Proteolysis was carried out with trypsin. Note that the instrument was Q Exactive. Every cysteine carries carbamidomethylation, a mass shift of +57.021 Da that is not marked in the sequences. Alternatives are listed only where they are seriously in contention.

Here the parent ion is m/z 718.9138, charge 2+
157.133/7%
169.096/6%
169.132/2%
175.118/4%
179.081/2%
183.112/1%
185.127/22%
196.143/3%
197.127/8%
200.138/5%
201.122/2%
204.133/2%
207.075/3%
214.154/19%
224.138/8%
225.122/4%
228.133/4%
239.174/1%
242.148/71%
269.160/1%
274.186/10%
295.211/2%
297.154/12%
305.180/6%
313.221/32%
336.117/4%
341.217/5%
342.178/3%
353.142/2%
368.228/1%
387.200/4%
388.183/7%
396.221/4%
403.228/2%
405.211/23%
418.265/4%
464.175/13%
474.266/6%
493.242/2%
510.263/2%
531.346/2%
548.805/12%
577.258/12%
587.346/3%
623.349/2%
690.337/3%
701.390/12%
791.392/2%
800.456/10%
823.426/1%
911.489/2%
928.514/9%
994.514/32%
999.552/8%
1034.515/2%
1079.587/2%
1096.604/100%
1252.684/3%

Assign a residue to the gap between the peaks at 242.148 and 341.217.
The observed gap, 99.069, agrees with the residue mass of valine (V), 99.068.

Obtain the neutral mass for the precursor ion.
The value is 1435.813 Da, the product of (m/z − 1.00728) and 2.

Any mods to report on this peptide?
None.

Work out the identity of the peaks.
175.118 -> y1, 274.186 -> y2, 403.228 -> y3, 474.266 -> y4, 587.346 -> y5, 701.390 -> y6, 800.456 -> y7, 928.514 -> y8, 999.552 -> y9, 1096.604 -> y10, 548.805 -> y10^2, 1252.684 -> y12, 185.127 -> b2, 242.148 -> b3, 341.217 -> b4, 911.489 -> y8-17, 1079.587 -> y10-17, 224.138 -> b3-18, 157.133 -> a2, 214.154 -> a3, 313.221 -> a4, 169.096 -> internal-PA, 169.132 -> internal-VP-28, 197.127 -> internal-VP, 200.138 -> internal-QV-28, 228.133 -> internal-QV, 297.154 -> internal-PAQ, 396.221 -> internal-VPAQ, 510.263 -> internal-PAQVN, 623.349 -> internal-PAQVNI

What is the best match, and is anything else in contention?
LAGVPAQVNIAEVR
Assignment confidence: very strong, 99%

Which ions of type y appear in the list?
y1, y2, y3, y4, y5, y6, y7, y8, y9, y10 and y12.

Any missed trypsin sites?
Missed cleavages: none.

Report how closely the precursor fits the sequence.
Theory gives m/z 718.9146; the error is then -1.2 ppm.